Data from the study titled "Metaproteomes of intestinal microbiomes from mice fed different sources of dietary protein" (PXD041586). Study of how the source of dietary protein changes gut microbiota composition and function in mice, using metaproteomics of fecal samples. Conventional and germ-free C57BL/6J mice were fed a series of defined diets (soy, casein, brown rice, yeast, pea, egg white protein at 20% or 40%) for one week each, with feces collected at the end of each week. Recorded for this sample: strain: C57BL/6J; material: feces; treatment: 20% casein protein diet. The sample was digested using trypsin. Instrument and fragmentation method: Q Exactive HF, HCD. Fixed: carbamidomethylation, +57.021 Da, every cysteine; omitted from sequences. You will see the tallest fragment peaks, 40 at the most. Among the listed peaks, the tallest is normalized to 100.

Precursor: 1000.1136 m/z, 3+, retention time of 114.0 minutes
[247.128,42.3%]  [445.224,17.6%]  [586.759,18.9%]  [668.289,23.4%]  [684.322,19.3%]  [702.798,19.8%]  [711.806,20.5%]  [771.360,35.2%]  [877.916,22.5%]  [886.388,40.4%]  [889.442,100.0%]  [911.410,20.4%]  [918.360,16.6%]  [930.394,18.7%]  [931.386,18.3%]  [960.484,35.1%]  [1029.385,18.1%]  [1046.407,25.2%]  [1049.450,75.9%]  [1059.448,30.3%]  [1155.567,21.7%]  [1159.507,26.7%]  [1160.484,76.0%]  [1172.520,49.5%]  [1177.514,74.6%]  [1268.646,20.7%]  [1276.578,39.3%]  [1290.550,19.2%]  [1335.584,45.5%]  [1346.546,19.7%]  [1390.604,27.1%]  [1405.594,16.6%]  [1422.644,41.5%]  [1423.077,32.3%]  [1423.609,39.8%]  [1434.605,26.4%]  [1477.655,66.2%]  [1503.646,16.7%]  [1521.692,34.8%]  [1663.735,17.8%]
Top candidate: GPPCYFAHELYSVSNVQYDSHGATADI
Confidence: very strong, 99%
Not ruled out: nothing close
Modifications: only the fixed ones
Elemental formula: C133H188N34O44S
Calculated monoisotopic mass: 2997.3239 Da
Explained intensity: 68%
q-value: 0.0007
From protein: Sucrase-isomaltase, intestinal (Mgam, A0A571BF69)
Observed mass: 2997.319 Da
Fragment annotation:
[247.128,42.3%] [y2]  [445.224,17.6%] [unassigned]  [586.759,18.9%] [b10^2]  [668.289,23.4%] [b11^2]  [684.322,19.3%] [y7]  [702.798,19.8%] [b12-H2O^2]  [711.806,20.5%] [b12^2]  [771.360,35.2%] [y8]  [877.916,22.5%] [unassigned]  [886.388,40.4%] [y9]  [889.442,100.0%] [unassigned]  [911.410,20.4%] [b16^2]  [918.360,16.6%] [unassigned]  [930.394,18.7%] [b8]  [931.386,18.3%] [unassigned]  [960.484,35.1%] [unassigned]  [1029.385,18.1%] [unassigned]  [1046.407,25.2%] [unassigned]  [1049.450,75.9%] [y10]  [1059.448,30.3%] [b9]  [1155.567,21.7%] [unassigned]  [1159.507,26.7%] [y11-H2O]  [1160.484,76.0%] [y11-NH3]  [1172.520,49.5%] [b10]  [1177.514,74.6%] [y11]  [1268.646,20.7%] [unassigned]  [1276.578,39.3%] [y12]  [1290.550,19.2%] [b23^2]  [1335.584,45.5%] [b11]  [1346.546,19.7%] [unassigned]  [1390.604,27.1%] [y13]  [1405.594,16.6%] [unassigned]  [1422.644,41.5%] [y25^2]  [1423.077,32.3%] [unassigned]  [1423.609,39.8%] [unassigned]  [1434.605,26.4%] [unassigned]  [1477.655,66.2%] [y14]  [1503.646,16.7%] [b13-H2O]  [1521.692,34.8%] [b13]  [1663.735,17.8%] [y16]